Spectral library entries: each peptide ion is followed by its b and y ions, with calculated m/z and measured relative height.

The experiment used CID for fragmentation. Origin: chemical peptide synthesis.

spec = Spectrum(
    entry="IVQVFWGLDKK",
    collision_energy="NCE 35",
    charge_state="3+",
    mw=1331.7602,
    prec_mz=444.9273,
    peak_mz=[213.160, 275.208, 341.218, 373.713, 496.782, 560.340, 587.355, 610.345, 746.420, 893.488],
    intensity=[120, 70, 50, 20, 100, 999, 30, 250, 10, 10],
    assignment=["b2", "y2", "b3", "y6++", "y8++", "y5", "b5", "y10++", "y6", "y7"]
)

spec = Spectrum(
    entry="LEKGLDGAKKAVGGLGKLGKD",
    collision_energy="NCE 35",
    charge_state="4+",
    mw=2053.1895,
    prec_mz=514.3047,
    peak_mz=[186.118, 243.134, 309.184, 319.161, 365.727, 371.229, 381.568, 394.237, 422.748, 424.266, 428.250, 432.245, 442.258, 447.945, 466.952, 472.282, 479.952, 498.959, 505.295, 507.801, 541.334, 542.989, 556.327, 560.340, 561.997, 571.848, 579.352, 598.360, 604.695, 617.362, 634.372, 635.896, 641.058, 647.709, 656.361, 662.883, 671.414, 699.925, 719.425, 730.446, 747.936, 757.438, 784.420, 787.467, 842.491, 844.489, 912.515],
    intensity=[20, 60, 20, 20, 20, 10, 40, 10, 130, 30, 30, 60, 20, 20, 569, 50, 50, 120, 250, 10, 70, 50, 40, 240, 330, 80, 60, 150, 999, 180, 30, 60, 250, 150, 350, 30, 20, 50, 20, 10, 40, 10, 20, 20, 30, 50, 20],
    assignment=["b3++", "b2", "y6++", "y3", "y7++", "b3", "y12+++", "y8++", "y9++", "y13+++", "b4", "y4", "b14+++", "y14+++", "y15+++", "y10++", "b15+++", "b16+++", "y16+++", "y11++", "b5", "y17+++", "b11++", "y5", "y18+++", "y12++", "b18+++", "b19+++", "y19+++", "y6", "b13++", "y13++", "b20+++", "y20+++", "b6", "b14++", "y14++", "y15++", "b15++", "y7", "b16++", "y16++", "b8", "y8", "y18++", "y9", "b9"]
)

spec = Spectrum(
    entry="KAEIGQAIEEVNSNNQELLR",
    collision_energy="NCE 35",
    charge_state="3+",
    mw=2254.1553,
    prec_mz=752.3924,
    peak_mz=[288.203, 329.182, 386.719, 401.287, 406.237, 442.266, 443.741, 470.759, 487.257, 499.287, 530.330, 535.280, 544.278, 584.814, 593.812, 627.346, 641.836, 658.388, 685.352, 698.383, 722.855, 742.373, 772.431, 779.397, 799.394, 811.467, 814.916, 863.424, 878.945, 886.474, 907.456, 927.945, 940.510, 963.998, 973.506, 984.487, 1041.029, 1064.037, 1069.552, 1087.549, 1168.621, 1186.617, 1282.664, 1315.660],
    intensity=[183, 37, 37, 171, 24, 61, 61, 37, 85, 37, 231, 439, 219, 536, 110, 85, 146, 207, 268, 110, 134, 256, 195, 49, 158, 207, 49, 256, 73, 256, 37, 280, 122, 37, 329, 378, 999, 37, 378, 451, 280, 49, 85, 12],
    assignment=["y2", "b3", "y6++", "y3", "b8++", "b4", "y7++", "b9++", "y8++", "b5", "y4", "b10++", "y9++", "b11++", "y10++", "b6", "b12++", "y5", "b13++", "b7", "y12++", "b14++", "y6", "y13++", "b15++", "b8", "y14++", "b16++", "y15++", "y7", "y16++", "b17++", "b9", "y17++", "y8", "b18++", "b19++", "y19++", "b10", "y9", "b11", "y10", "b12", "y11"]
)